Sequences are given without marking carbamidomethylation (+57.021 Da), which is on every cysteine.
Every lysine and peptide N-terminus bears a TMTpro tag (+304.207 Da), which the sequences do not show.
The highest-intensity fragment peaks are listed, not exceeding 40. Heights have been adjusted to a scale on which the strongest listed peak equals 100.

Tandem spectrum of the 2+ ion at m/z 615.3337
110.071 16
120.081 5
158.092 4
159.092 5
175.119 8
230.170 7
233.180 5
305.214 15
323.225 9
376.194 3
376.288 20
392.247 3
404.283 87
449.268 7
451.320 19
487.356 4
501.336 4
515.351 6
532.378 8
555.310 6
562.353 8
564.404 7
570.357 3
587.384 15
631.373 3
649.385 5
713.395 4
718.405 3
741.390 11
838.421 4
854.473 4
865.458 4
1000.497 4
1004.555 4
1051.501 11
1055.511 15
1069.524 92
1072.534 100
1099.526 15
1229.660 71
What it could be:
1. SYWLGSGR - 90%
Mods: only the fixed ones | Formula: C50[13C]7H85N13[15N]2O15 | Measured neutral mass: 1228.653 Da
Fragment annotation:
158.092: y1-NH3
159.092: immonium W
175.119: y1
305.214: tag ion
376.194: y4
392.247: b1
555.310: b2
713.395: a3
741.390: b3
838.421: y7
854.473: b4
1229.660: precursor

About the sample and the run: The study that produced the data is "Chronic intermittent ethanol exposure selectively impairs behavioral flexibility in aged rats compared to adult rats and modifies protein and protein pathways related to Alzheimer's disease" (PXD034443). The biological material was derived from Rattus norvegicus. Conditions of this sample: material: hippocampus; time: aged (70 weeks old at start); tmt mix: ethanol gavage and water gavage rats; fraction: 13. Proteolysis was carried out with trypsin. The spectra were recorded on Q Exactive HF.